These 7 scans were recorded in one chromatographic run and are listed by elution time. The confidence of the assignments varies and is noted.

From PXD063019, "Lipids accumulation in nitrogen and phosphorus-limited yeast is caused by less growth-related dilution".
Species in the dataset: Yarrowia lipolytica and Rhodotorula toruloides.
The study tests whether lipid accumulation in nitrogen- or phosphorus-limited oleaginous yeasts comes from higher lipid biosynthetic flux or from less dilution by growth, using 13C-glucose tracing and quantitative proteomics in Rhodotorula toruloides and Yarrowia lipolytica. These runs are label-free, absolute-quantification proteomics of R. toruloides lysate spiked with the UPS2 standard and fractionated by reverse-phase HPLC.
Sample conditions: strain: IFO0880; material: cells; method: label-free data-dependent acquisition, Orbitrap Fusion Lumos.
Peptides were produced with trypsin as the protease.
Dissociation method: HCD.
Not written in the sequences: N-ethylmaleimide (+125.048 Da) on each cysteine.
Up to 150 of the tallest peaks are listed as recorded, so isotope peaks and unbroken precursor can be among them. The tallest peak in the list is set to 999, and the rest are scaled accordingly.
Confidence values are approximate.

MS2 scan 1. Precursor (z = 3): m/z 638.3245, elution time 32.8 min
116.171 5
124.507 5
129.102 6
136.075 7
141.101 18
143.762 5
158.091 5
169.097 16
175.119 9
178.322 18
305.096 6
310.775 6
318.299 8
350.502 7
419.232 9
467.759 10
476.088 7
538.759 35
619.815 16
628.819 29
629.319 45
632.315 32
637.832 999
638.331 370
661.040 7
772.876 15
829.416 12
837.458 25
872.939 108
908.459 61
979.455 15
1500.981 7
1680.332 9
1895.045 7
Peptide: PASLSRPQPPSYGGSGGAAR (highly likely)
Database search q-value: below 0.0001
Species: Rhodotorula toruloides
Marked peaks:
mz,ion
872.939,y18^2
908.459,y19^2
538.759,y12^2
632.315,y8
837.458,b8
141.101,a2
169.097,b2
979.455,y11
772.876,y16^2
829.416,y17^2
467.759,b9^2
419.232,b8^2
175.119,y1
136.075,Imm-Y
158.091,y1-NH3

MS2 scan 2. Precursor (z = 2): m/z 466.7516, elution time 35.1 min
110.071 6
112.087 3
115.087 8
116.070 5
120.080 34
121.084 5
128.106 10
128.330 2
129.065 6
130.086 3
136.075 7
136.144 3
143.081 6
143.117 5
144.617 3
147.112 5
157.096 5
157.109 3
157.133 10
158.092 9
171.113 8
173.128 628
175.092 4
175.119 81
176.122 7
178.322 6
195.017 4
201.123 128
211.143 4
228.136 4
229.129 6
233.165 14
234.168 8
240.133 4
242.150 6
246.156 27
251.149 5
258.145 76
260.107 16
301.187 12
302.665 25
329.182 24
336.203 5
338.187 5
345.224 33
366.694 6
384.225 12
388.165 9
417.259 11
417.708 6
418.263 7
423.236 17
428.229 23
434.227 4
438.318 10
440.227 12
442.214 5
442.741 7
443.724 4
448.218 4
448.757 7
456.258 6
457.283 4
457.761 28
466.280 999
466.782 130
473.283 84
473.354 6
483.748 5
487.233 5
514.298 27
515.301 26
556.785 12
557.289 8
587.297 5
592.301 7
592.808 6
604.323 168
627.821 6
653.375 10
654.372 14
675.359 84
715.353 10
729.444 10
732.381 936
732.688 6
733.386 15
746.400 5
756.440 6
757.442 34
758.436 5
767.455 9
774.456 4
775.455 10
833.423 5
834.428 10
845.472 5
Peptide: SLGAMQVAR (almost certain)
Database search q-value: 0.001
Marked peaks:
mz,ion
732.381,y7
173.128,a2
604.323,y5
201.123,b2
473.283,y4
675.359,y6
175.119,y1
258.145,b3
345.224,y3
246.156,y2
302.665,y5^2
329.182,b4
423.236,y8^2
260.107,internal MQ
733.386,y7 iso1
301.187,a4
715.353,y7-NH3
158.092,y1-NH3
388.165,internal GAMQ
171.113,internal LG
176.122,y1 iso1
229.129,y2-NH3
242.150,internal LGA
456.258,y4-NH3
129.065,internal GA
366.694,y7^2
338.187,y6^2
442.214,b5-H2O
587.297,y5-NH3
143.117,internal LG-CO
845.472,y8
228.136,internal QV
240.133,b3-H2O
157.109,y1-H2O
112.087,Imm-R-NH3

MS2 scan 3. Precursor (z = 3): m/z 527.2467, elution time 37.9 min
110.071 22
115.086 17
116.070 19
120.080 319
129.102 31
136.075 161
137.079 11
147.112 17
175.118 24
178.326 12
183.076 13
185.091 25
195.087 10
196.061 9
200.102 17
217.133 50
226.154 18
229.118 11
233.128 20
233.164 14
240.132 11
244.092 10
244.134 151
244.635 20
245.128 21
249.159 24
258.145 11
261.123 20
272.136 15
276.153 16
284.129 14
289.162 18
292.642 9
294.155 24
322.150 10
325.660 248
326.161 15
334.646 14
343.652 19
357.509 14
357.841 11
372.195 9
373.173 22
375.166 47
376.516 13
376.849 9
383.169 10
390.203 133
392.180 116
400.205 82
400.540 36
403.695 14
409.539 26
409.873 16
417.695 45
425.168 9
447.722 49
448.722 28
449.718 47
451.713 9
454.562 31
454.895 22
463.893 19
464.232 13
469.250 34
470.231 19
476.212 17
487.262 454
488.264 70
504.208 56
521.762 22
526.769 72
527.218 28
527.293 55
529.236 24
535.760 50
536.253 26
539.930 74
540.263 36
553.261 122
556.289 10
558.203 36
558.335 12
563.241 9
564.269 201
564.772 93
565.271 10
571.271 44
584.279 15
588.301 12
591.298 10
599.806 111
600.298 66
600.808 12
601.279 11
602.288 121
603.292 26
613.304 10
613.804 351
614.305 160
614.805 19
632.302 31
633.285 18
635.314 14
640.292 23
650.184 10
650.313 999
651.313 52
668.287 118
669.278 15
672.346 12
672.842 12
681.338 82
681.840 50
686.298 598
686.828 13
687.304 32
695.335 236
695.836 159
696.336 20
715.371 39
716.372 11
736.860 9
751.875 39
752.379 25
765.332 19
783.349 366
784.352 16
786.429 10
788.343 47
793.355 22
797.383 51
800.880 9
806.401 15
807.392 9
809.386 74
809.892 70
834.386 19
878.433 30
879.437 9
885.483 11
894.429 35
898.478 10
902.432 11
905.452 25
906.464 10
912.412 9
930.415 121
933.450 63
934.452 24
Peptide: KPEDTDPFPYNEK (almost certain)
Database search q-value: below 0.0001
Marked peaks:
mz,ion
650.313,y5
686.298,b6
783.349,b7
120.080,Imm-F
325.660,y5^2
136.075,Imm-Y
553.261,y4
930.415,b8
668.287,b6-H2O
392.180,b7^2
504.208,internal PYNE
651.313,y5 iso1
797.383,y6
217.133,internal PF-CO
447.722,y7^2
375.166,internal PYN
571.271,b5
558.203,internal PEDTD
894.429,y7
687.304,b6 iso1
129.102,y1-H2O
632.302,y5-H2O
373.173,y3-NH3
245.128,internal PF
233.128,internal PY-CO
261.123,internal PY
765.332,b7-H2O
343.652,b6^2
633.285,y5-NH3
226.154,b2
147.112,y1
784.352,b7 iso1
276.153,y2
326.161,y5^2 iso1
669.278,b6-NH3
334.646,b6-H2O^2
258.145,y2-H2O
137.079,Imm-Y iso1
383.169,b7-H2O^2
244.092,internal NE
912.412,b8-H2O

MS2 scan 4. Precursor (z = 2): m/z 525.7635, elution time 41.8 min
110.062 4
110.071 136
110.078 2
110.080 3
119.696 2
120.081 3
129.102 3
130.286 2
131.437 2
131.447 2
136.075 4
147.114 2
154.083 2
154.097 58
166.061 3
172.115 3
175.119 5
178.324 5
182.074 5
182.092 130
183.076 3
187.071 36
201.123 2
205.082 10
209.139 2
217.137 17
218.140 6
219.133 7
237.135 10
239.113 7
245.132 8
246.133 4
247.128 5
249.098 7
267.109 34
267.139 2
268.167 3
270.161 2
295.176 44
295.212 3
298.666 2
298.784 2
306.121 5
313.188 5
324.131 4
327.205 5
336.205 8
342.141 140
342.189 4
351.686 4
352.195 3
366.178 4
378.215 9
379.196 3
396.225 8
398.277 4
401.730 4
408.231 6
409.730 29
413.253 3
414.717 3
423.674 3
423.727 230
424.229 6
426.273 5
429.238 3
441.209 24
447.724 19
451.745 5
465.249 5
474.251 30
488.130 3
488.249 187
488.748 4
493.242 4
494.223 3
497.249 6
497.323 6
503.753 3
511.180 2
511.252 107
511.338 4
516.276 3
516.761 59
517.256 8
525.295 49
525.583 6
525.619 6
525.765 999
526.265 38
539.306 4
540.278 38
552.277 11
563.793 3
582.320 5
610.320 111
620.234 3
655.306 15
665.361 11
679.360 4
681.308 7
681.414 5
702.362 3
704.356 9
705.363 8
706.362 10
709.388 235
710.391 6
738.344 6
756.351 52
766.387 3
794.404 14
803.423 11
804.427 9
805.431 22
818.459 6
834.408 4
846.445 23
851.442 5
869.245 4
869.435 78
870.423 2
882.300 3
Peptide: unknown

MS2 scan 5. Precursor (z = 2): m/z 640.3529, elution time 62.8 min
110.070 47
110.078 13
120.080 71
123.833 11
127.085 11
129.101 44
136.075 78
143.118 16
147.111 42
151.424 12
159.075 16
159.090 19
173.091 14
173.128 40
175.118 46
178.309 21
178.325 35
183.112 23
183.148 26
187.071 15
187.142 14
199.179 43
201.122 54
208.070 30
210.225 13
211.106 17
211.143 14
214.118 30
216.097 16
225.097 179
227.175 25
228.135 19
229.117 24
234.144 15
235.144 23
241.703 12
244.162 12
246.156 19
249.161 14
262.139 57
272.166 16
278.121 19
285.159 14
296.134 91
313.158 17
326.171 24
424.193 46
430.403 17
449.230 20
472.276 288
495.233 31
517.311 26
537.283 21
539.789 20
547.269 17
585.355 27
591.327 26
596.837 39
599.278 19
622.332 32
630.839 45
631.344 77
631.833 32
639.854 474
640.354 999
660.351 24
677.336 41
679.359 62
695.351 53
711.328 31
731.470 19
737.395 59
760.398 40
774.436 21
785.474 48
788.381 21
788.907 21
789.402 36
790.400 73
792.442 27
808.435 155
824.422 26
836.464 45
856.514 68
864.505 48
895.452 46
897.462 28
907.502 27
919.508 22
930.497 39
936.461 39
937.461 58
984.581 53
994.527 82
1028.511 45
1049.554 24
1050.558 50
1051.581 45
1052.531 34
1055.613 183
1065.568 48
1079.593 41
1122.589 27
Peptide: SHAQASLIPLDK (more likely than not); or SHAQASLIPIDK (less likely); or SHAQASLLPLDK (less likely)
Marked peaks (top candidate):
mz,ion
640.354,p^2
472.276,y4
1055.613,y10
225.097,b2
808.435,b8
296.134,b3
631.344,p-H2O^2
856.514,y8
262.139,y2
695.351,b7
984.581,y9
785.474,y7
110.070,Imm-H
424.193,b4
129.101,y1-H2O
147.111,y1
677.336,b7-H2O
596.837,y11^2
631.833,p-NH3^2
495.233,b5
585.355,y5
326.171,internal PLD
278.121,b3-H2O

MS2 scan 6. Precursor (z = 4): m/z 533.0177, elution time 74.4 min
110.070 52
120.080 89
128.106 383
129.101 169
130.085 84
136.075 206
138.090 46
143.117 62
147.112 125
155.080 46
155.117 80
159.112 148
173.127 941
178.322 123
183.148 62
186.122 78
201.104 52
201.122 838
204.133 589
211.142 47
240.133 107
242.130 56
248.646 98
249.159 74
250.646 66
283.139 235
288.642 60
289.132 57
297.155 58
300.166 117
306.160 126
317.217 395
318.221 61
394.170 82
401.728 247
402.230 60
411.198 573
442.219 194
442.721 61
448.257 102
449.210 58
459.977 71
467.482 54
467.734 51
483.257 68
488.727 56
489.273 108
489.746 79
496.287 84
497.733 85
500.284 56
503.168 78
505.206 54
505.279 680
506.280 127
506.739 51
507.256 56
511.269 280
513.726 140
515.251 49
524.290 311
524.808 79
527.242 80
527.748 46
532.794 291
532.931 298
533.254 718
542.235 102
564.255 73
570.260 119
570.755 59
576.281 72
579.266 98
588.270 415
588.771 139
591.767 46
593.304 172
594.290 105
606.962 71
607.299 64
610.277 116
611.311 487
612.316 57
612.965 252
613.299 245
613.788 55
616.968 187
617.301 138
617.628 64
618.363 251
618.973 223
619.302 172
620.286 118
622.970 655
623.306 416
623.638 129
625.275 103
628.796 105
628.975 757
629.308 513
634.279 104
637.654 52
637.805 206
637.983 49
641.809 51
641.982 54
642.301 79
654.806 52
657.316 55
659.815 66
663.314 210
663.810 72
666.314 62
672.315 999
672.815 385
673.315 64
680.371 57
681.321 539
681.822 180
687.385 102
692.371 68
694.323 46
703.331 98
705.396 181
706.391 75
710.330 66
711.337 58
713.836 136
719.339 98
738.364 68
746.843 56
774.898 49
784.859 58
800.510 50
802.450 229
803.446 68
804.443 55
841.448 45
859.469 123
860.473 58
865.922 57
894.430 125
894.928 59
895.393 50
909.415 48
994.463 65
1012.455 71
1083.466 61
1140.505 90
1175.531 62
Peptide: VTPGQQISVYETPSLGMLGK with an aluminium ion in place of three protons (+23.958 Da); the site is not settled (highly likely)
Species: Rhodotorula toruloides
Marked peaks:
mz,ion
173.127,a2
201.122,b2
505.279,y5
204.133,y2
411.198,internal PGQQ
611.311,b6
317.217,y3
618.363,y6
401.728,y8^2
283.139,internal PGQ
802.450,y8
136.075,Imm-Y
705.396,y7
593.304,b6-H2O
129.101,y1-H2O
159.112,y3^2
506.280,y5 iso1
147.112,y1
610.277,y11^2
594.290,b6-NH3
448.257,y4
687.385,y7-H2O
703.331,y13^2
130.085,y1-NH3
503.168,internal SVYE(+23.96)
186.122,y2-H2O
803.446,y8 iso1
483.257,b5
659.815,y12^2
318.221,y3 iso1
402.230,y8^2 iso1
612.316,b6 iso1
804.443,y8 iso2
694.323,y13-H2O^2

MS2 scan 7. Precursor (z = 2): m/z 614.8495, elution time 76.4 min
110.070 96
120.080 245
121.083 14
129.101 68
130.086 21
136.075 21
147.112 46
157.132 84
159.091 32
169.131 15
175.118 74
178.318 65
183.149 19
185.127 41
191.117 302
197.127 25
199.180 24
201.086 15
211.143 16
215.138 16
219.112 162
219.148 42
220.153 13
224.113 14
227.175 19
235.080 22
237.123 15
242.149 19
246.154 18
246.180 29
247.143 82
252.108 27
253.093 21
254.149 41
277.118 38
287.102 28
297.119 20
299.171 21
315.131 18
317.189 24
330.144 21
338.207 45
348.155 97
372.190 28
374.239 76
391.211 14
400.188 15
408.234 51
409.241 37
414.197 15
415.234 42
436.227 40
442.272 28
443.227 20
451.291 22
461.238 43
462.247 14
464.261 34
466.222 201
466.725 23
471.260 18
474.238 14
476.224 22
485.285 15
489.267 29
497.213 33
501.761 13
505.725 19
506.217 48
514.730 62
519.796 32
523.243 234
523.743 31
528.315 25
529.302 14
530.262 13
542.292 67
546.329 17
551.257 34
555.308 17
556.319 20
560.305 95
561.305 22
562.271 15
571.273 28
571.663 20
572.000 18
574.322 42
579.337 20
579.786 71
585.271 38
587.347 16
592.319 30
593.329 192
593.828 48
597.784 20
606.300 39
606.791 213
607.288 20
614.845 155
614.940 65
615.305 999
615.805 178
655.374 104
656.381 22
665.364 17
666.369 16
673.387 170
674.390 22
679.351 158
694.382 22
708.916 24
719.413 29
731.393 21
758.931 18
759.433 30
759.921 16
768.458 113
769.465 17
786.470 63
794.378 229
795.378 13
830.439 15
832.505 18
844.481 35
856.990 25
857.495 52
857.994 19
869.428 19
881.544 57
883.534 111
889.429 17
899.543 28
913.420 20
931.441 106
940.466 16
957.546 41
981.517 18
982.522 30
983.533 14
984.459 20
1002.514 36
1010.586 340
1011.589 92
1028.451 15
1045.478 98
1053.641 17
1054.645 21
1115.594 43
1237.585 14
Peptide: unidentified